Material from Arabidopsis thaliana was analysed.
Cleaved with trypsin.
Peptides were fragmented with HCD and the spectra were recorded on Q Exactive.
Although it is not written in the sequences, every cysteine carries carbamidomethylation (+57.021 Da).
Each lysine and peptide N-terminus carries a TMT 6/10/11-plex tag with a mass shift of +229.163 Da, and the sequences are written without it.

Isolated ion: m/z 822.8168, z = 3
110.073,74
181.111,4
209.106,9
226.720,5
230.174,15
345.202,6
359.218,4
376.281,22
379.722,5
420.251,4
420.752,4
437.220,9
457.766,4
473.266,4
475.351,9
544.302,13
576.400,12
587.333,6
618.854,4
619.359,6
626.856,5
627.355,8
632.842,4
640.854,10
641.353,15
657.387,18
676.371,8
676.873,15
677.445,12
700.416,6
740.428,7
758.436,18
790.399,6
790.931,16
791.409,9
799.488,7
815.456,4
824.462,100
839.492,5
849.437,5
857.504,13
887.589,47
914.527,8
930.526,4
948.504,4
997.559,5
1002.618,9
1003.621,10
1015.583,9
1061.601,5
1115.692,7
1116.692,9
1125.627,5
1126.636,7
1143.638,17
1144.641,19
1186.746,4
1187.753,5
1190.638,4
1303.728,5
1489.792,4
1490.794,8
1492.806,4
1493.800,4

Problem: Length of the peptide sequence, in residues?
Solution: The peptide has 19 residues.

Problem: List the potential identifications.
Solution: ENAITVGTQHALDPLTTVK
Estimated probability: 0.99
Close rivals: -

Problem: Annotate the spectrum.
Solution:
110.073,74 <Imm-H>
181.111,4 <int. HA-CO>
209.106,9 <int. HA>
226.720,5 <unknown>
230.174,15 <cleaved tag>
345.202,6 <unknown>
359.218,4 <b1>
376.281,22 <y1>
379.722,5 <unknown>
420.251,4 <unknown>
420.752,4 <unknown>
437.220,9 <int. HALD>
457.766,4 <unknown>
473.266,4 <b2>
475.351,9 <y2>
544.302,13 <b3>
576.400,12 <y3>
587.333,6 <unknown>
618.854,4 <unknown>
619.359,6 <unknown>
626.856,5 <unknown>
627.355,8 <unknown>
632.842,4 <unknown>
640.854,10 <b10++>
641.353,15 <b10++ isotope>
657.387,18 <b4>
676.371,8 <b11++>
676.873,15 <unknown>
677.445,12 <y4>
700.416,6 <unknown>
740.428,7 <b5-H2O>
758.436,18 <b5>
790.399,6 <unknown>
790.931,16 <unknown>
791.409,9 <unknown>
799.488,7 <unknown>
815.456,4 <unknown>
824.462,100 <unknown>
839.492,5 <b6-H2O>
849.437,5 <unknown>
857.504,13 <b6>
887.589,47 <y6>
914.527,8 <b7>
930.526,4 <unknown>
948.504,4 <unknown>
997.559,5 <unknown>
1002.618,9 <y7>
1003.621,10 <y7 isotope>
1015.583,9 <b8>
1061.601,5 <unknown>
1115.692,7 <unknown>
1116.692,9 <unknown>
1125.627,5 <b9-H2O>
1126.636,7 <b9-H2O isotope>
1143.638,17 <b9>
1144.641,19 <b9 isotope>
1186.746,4 <y9>
1187.753,5 <y9 isotope>
1190.638,4 <unknown>
1303.728,5 <unknown>
1489.792,4 <unknown>
1490.794,8 <unknown>
1492.806,4 <unknown>
1493.800,4 <unknown>